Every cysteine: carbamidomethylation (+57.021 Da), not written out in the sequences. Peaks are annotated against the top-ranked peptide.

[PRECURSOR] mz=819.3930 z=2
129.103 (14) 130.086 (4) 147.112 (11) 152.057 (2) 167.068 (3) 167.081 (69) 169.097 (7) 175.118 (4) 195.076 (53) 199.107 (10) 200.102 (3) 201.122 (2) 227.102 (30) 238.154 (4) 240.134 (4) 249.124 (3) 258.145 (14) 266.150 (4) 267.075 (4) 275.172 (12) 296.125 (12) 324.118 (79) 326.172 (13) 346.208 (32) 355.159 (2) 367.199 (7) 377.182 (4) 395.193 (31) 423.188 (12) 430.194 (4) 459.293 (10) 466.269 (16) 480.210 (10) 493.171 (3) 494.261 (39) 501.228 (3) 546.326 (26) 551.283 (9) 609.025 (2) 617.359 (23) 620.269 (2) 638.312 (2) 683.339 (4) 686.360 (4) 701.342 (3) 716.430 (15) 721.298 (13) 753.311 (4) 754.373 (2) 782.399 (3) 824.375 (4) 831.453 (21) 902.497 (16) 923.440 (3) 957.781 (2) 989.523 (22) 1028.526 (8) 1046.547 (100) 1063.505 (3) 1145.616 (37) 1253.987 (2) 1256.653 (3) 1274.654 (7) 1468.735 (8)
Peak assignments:
147.112  y1 +K
275.172  y2 +Q
346.208  y3 +A
459.293  y4 +I
546.326  y5 +S
617.359  y6 +A
716.430  y7 +V
831.453  y8 +D
902.497  y9 +A
989.523  y10 +S
1046.547  y11 +G
1145.616  y12 +V
1274.654  y13 +E
686.360  y14++ +P
267.075  b2 +VS[Phospho]
493.171  b4 +PE
129.103  y1-H2O
130.086  y1-NH3
258.145  y2-NH3
1028.526  y11-H2O
1256.653  y13-H2O
169.097  b2-H3PO4
266.150  b3-H3PO4
395.193  b4-H3PO4
494.261  b5-H3PO4
551.283  b6-H3PO4
638.312  b7-H3PO4
824.375  b9-H3PO4
923.440  b10-H3PO4
199.107  int(PE-CO)
200.102  int(AQ)
201.122  int(SI)
227.102  int(PE)
326.172  int(PEV)
Ranked matches:
  VS[Phospho]PEVGSADVASIAQK	99%
Molecular formula: C66H113N18O28P; Intensity explained: 62%; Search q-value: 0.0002; Source protein: WASH complex subunit 2 (Washc2, Q6PGL7); Residues: 746-761

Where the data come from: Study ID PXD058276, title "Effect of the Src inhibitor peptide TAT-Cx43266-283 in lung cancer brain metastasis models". Species sampled: Mus musculus. The study tests whether the Src inhibitor peptide TAT-Cx43266-283 acts against lung cancer brain metastasis, using cancer stem cells from the murine LLC lung cancer line in vitro and as intracranial implants in immunocompetent mice. Phosphoproteomics of cells or brain tumour tissue was used to find signalling pathways changed by the peptide. The sample: extract: phosphopeptides (titanium dioxide enrichment). For digestion, trypsin was used. Analysis was carried out on Q Exactive.